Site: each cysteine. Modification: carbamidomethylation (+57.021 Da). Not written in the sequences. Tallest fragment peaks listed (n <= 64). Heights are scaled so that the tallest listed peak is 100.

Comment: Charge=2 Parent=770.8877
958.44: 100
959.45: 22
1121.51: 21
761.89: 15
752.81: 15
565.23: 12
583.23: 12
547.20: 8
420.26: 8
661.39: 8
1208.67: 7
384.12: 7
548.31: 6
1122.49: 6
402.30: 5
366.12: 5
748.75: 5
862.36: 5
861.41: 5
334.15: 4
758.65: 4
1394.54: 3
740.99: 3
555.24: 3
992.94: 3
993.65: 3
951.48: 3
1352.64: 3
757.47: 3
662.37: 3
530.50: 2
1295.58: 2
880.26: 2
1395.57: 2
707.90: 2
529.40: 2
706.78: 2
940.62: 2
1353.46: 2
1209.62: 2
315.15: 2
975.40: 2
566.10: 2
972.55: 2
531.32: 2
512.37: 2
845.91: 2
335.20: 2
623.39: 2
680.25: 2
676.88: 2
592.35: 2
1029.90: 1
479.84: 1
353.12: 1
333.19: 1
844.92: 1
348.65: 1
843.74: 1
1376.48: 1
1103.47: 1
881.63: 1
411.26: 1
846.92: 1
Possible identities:
  GGLVGQAPM[Dioxidation]PVPEEK: 85%
Modified residues: dioxidation on M9 | Molecular formula: C66H109N17O23S | Precursor error: +0.4 ppm | Bonds covered: 4 of 14 | Taxon: Homo sapiens | Observed mass: 1539.761 Da | Stretches of unproven order: G1-G5, Q6-A7, M9-E14
Assigned peaks:
958.44: 100 (y8)
959.45: 22 (y8 isotope)
1121.51: 21 (none)
761.89: 15 (precursor-H2O++)
752.81: 15 (none)
565.23: 12 (b7-H2O)
583.23: 12 (b7)
547.20: 8 (none)
420.26: 8 (none)
661.39: 8 (none)
1208.67: 7 (none)
384.12: 7 (b5)
548.31: 6 (none)
1122.49: 6 (none)
402.30: 5 (none)
366.12: 5 (b5-H2O)
748.75: 5 (none)
862.36: 5 (none)
861.41: 5 (y7)
334.15: 4 (none)
758.65: 4 (none)
1394.54: 3 (b14)
740.99: 3 (none)
555.24: 3 (a7)
992.94: 3 (none)
993.65: 3 (none)
951.48: 3 (none)
1352.64: 3 (none)
757.47: 3 (none)
662.37: 3 (none)
530.50: 2 (none)
1295.58: 2 (y12-H2O)
880.26: 2 (none)
1395.57: 2 (b14 isotope)
707.90: 2 (none)
529.40: 2 (none)
706.78: 2 (none)
940.62: 2 (none)
1353.46: 2 (none)
1209.62: 2 (none)
315.15: 2 (none)
975.40: 2 (none)
566.10: 2 (none)
972.55: 2 (none)
531.32: 2 (none)
512.37: 2 (none)
845.91: 2 (none)
335.20: 2 (none)
623.39: 2 (none)
680.25: 2 (none)
676.88: 2 (none)
592.35: 2 (none)
1029.90: 1 (none)
479.84: 1 (none)
353.12: 1 (none)
333.19: 1 (none)
844.92: 1 (none)
348.65: 1 (none)
843.74: 1 (none)
1376.48: 1 (none)
1103.47: 1 (none)
881.63: 1 (none)
411.26: 1 (none)
846.92: 1 (none)

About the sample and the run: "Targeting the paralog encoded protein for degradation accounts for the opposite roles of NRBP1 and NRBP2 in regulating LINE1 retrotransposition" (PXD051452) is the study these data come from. The sample was taken from Homo sapiens. The sample: strain: MCF-7; material: cells; extract: immunoprecipitate, in-gel trypsin digest. Digestion enzyme: trypsin. Expect fragment mass errors of up to 0.5 m/z.